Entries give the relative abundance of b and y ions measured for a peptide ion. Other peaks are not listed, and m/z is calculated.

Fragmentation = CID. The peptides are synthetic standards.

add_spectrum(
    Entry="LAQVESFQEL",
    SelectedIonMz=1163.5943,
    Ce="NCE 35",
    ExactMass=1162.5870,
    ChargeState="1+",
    ms2=[(412.255,0.01,"b4"),(536.271,0.02,"y4"),(541.298,0.07,"b5"),(623.304,0.03,"y5"),(628.330,0.14,"b6"),(752.346,0.08,"y6"),(775.398,0.26,"b7"),(851.415,0.04,"y7"),(903.457,0.41,"b8"),(979.473,0.10,"y8"),(1032.500,1.00,"b9"),(1050.510,0.02,"y9")]
)

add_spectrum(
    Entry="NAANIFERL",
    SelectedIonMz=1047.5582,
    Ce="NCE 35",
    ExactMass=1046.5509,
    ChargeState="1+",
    ms2=[(371.167,0.12,"b4"),(417.246,0.06,"y3"),(484.251,0.25,"b5"),(564.314,0.12,"y4"),(631.320,0.10,"b6"),(677.398,0.18,"y5"),(760.362,0.10,"b7"),(791.441,0.12,"y6"),(862.478,0.18,"y7"),(916.464,1.00,"b8"),(933.515,0.19,"y8")]
)

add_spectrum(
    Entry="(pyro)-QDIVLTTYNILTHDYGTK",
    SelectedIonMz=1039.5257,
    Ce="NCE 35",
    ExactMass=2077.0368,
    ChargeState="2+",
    ms2=[(305.182,0.04,"y3"),(340.150,0.14,"b3"),(439.219,0.73,"b4"),(468.245,0.66,"y4"),(524.277,0.05,"y9 2+"),(552.303,0.42,"b5"),(583.272,0.21,"y5"),(653.350,0.26,"b6"),(662.830,0.05,"y11 2+"),(713.354,0.11,"y12 2+"),(720.331,0.41,"y6"),(748.393,0.04,"b13 2+"),(754.398,0.08,"b7"),(763.878,0.25,"y13 2+"),(805.907,0.04,"b14 2+"),(820.420,0.77,"y14 2+"),(821.379,0.96,"y7"),(869.954,0.37,"y15 2+"),(887.438,0.04,"b15 2+"),(915.949,0.01,"b16 2+"),(917.461,0.13,"b8"),(926.496,0.47,"y16 2+"),(934.463,1.00,"y8"),(966.473,0.04,"b17 2+"),(984.010,0.02,"y17 2+"),(1031.504,0.08,"b9"),(1047.547,0.12,"y9"),(1144.589,0.63,"b10"),(1161.590,0.73,"y10"),(1257.672,0.03,"b11"),(1324.653,0.62,"y11"),(1358.720,0.03,"b12"),(1425.701,0.71,"y12"),(1495.779,0.06,"b13"),(1526.749,0.68,"y13"),(1610.806,0.50,"b14"),(1639.833,0.19,"y14"),(1773.869,0.10,"b15"),(1830.891,0.04,"b16"),(1931.938,0.04,"b17")]
)

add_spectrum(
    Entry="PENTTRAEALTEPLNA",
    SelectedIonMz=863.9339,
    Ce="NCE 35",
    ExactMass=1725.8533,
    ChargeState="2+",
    ms2=[(317.182,0.01,"y3"),(414.235,0.61,"y4"),(542.275,0.01,"b10 2+"),(543.277,0.12,"y5"),(644.325,0.13,"y6"),(657.320,0.05,"b12 2+"),(699.342,0.06,"b6"),(705.847,0.06,"b13 2+"),(757.409,0.14,"y7"),(762.389,0.18,"b14 2+"),(770.379,0.05,"b7"),(815.408,0.02,"y15 2+"),(819.410,0.47,"b15 2+"),(828.446,0.14,"y8"),(899.422,0.17,"b8"),(957.489,0.02,"y9"),(970.459,0.18,"b9"),(1028.526,0.02,"y10"),(1083.543,0.45,"b10"),(1184.627,0.31,"y11"),(1285.675,0.01,"y12"),(1313.633,1.00,"b12"),(1523.770,0.02,"b14")]
)

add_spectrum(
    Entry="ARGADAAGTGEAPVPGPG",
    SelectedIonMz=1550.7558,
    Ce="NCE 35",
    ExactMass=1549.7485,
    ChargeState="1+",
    ms2=[(471.231,0.55,"b5"),(542.268,0.04,"b6"),(594.325,0.05,"y7"),(613.305,0.03,"b7"),(670.327,0.06,"b8"),(723.367,0.02,"y8"),(771.374,0.04,"b9"),(780.389,0.01,"y9"),(828.396,0.11,"b10"),(938.458,0.03,"y11"),(957.438,1.00,"b11"),(1028.476,0.13,"b12"),(1080.532,0.04,"y13"),(1125.528,0.02,"b13"),(1195.559,0.03,"y14"),(1224.597,0.27,"b14"),(1321.650,0.08,"b15"),(1323.618,0.05,"y16"),(1378.671,0.22,"b16"),(1475.724,0.08,"b17"),(1479.719,0.07,"y17")]
)

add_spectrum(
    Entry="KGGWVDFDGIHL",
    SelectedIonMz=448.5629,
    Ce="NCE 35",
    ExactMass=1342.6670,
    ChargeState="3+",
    ms2=[(215.116,0.06,"b4 2+"),(220.137,0.02,"y4 2+"),(243.145,0.02,"b3"),(264.650,0.12,"b5 2+"),(269.161,0.13,"y2"),(277.650,0.07,"y5 2+"),(322.164,0.28,"b6 2+"),(351.184,0.30,"y6 2+"),(382.245,0.15,"y3"),(395.698,0.19,"b7 2+"),(408.698,0.28,"y7 2+"),(429.224,0.32,"b4"),(439.266,1.00,"y4"),(458.232,0.02,"y8 2+"),(481.722,0.05,"b9 2+"),(528.293,0.36,"b5"),(538.264,0.07,"b10 2+"),(551.272,0.03,"y9 2+"),(554.293,0.37,"y5"),(606.793,0.05,"b11 2+"),(643.320,0.38,"b6"),(701.362,0.19,"y6"),(790.388,0.05,"b7"),(816.389,0.06,"y7")]
)

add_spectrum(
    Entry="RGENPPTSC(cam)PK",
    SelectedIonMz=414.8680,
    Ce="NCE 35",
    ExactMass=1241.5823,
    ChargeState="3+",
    ms2=[(244.166,0.04,"y2"),(277.638,0.15,"b5 2+"),(326.164,0.06,"b6 2+"),(343.172,0.04,"b3"),(345.168,0.04,"y6 2+"),(376.688,0.08,"b7 2+"),(393.694,0.47,"y7 2+"),(457.215,1.00,"b4"),(491.228,0.13,"y4"),(500.219,0.02,"b9 2+"),(554.268,0.02,"b5"),(592.276,0.17,"y5"),(689.329,0.26,"y6")]
)

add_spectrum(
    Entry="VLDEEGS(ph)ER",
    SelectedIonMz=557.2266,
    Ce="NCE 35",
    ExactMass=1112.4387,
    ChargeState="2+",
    ms2=[(175.119,0.16,"y1"),(213.160,0.37,"b2"),(264.594,0.01,"y4 2+"),(304.162,0.06,"y2"),(328.187,0.20,"b3"),(329.116,0.04,"y5 2+"),(451.150,0.03,"y7 2+"),(457.229,0.19,"b4"),(471.160,0.08,"y3"),(507.692,0.15,"y8 2+"),(528.181,0.30,"y4"),(586.272,0.19,"b5"),(643.293,0.02,"b6"),(657.224,0.04,"y5"),(786.267,0.15,"y6"),(810.292,0.02,"b7"),(901.294,1.00,"y7"),(939.334,0.05,"b8"),(1014.378,0.03,"y8")]
)

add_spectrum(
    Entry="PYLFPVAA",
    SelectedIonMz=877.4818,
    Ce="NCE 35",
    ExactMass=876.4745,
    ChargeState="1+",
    ms2=[(261.123,0.08,"b2"),(357.213,0.47,"y4"),(374.207,0.26,"b3"),(504.282,0.25,"y5"),(521.276,0.51,"b4"),(617.366,0.06,"y6"),(618.329,0.08,"b5"),(717.397,0.39,"b6"),(788.434,1.00,"b7")]
)

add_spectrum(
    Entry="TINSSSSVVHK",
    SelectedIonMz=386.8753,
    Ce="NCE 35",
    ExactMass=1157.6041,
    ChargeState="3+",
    ms2=[(215.139,0.11,"b2"),(416.214,0.05,"b4"),(472.743,1.00,"y9 2+"),(529.285,0.06,"y10 2+"),(656.373,0.01,"y6"),(743.405,0.02,"y7")]
)

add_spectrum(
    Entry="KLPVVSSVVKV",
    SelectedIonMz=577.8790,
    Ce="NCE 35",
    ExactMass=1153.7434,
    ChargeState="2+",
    ms2=[(242.186,0.11,"b2"),(246.181,0.06,"y2"),(345.250,0.02,"y3"),(438.307,0.01,"b4"),(455.292,0.01,"b9 2+"),(457.289,0.36,"y9 2+"),(513.832,0.23,"y10 2+"),(519.340,0.04,"b10 2+"),(531.350,0.02,"y5"),(537.376,0.05,"b5"),(618.382,0.08,"y6"),(624.408,0.02,"b6"),(717.451,0.09,"y7"),(810.508,0.06,"b8"),(816.519,0.03,"y8"),(909.577,0.28,"b9"),(913.572,1.00,"y9"),(1026.656,0.14,"y10"),(1037.672,0.01,"b10")]
)

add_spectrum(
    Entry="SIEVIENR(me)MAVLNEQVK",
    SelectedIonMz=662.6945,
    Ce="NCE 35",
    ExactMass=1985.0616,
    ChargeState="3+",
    ms2=[(201.123,0.02,"b2"),(246.181,0.01,"y2"),(330.166,0.04,"b3"),(365.708,0.02,"y6 2+"),(374.240,0.03,"y3"),(415.243,0.06,"y7 2+"),(429.234,0.08,"b4"),(450.761,0.01,"y8 2+"),(478.264,0.41,"b8 2+"),(503.282,0.05,"y4"),(516.281,0.04,"y9 2+"),(542.318,0.06,"b5"),(543.784,0.13,"b9 2+"),(579.303,0.60,"b10 2+"),(601.340,0.08,"y10 2+"),(617.325,0.28,"y5"),(628.837,0.63,"b11 2+"),(671.361,0.03,"b6"),(685.379,0.13,"b12 2+"),(722.882,0.31,"y12 2+"),(730.409,0.42,"y6"),(742.401,0.04,"b13 2+"),(779.424,0.23,"y13 2+"),(785.404,0.04,"b7"),(806.922,0.08,"b14 2+"),(828.959,0.09,"y14 2+"),(829.478,0.61,"y7"),(870.951,0.04,"b15 2+"),(893.480,1.00,"y15 2+"),(900.515,0.23,"y8"),(920.485,0.31,"b16 2+"),(950.022,0.01,"y16 2+"),(955.521,0.09,"b8"),(1031.555,0.07,"y9"),(1157.598,0.05,"b10"),(1256.667,0.02,"b11")]
)

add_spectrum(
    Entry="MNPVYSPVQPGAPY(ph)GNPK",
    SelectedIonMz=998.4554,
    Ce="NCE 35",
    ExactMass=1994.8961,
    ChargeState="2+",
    ms2=[(415.230,0.01,"y4"),(442.212,0.05,"b4"),(605.275,0.11,"b5"),(652.805,0.02,"y12 2+"),(658.260,0.01,"y5"),(692.307,0.15,"b6"),(696.321,0.02,"y13 2+"),(755.312,0.24,"y6"),(777.853,0.03,"y14 2+"),(789.360,0.01,"b7"),(826.349,0.05,"y7"),(827.387,0.02,"y15 2+"),(875.914,0.70,"y16 2+"),(883.371,0.06,"y8"),(888.428,0.13,"b8"),(932.935,0.04,"y17 2+"),(980.424,1.00,"y9"),(1016.487,0.25,"b9"),(1108.482,0.01,"y10"),(1113.540,0.01,"b10"),(1170.561,0.02,"b11"),(1207.551,0.06,"y11"),(1241.598,0.22,"b12"),(1304.604,0.54,"y12"),(1338.651,0.01,"b13"),(1391.635,0.39,"y13"),(1554.699,0.14,"y14"),(1581.681,0.02,"b14"),(1752.745,0.05,"b16")]
)